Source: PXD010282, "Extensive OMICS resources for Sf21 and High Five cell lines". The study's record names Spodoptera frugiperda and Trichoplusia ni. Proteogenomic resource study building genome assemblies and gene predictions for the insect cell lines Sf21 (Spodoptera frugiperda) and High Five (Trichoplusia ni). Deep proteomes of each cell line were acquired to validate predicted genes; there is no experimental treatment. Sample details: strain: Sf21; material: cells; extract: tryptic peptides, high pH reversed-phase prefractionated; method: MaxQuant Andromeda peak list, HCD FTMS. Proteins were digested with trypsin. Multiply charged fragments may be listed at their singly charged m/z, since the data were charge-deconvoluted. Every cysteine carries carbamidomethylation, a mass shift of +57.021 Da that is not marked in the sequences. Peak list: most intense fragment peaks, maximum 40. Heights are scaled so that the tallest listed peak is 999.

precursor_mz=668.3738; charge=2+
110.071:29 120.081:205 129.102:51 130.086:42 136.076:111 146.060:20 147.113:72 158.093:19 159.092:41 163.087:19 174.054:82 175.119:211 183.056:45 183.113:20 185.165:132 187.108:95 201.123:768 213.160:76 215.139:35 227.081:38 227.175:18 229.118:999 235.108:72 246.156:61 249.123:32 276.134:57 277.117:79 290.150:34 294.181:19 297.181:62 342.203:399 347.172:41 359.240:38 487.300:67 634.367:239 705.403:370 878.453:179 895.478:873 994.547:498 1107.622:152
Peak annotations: 120.081: immonium F; 158.093: y1-NH3; 159.092: immonium W; 175.119: y1; 185.165: LV-CO internal; 201.123: a2; 213.160: LV internal; 227.175: LL internal; 229.118: b2; 246.156: y2; 276.134: FQ internal; 290.150: VW(+3.99) internal; 342.203: b3; 347.172: AFQ internal; 359.240: y3; 487.300: y4; 634.367: y5; 705.403: y6; 878.453: y7-NH3; 895.478: y7; 994.547: y8; 1107.622: y9
ID: DLLVW(+3.99)AFQIAR [fairly high]
Mods: oxidation to kynurenine on W5; Explained intensity: 86%; Bonds covered: 9 of 10; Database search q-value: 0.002; Order not shown by the fragments: D1-L2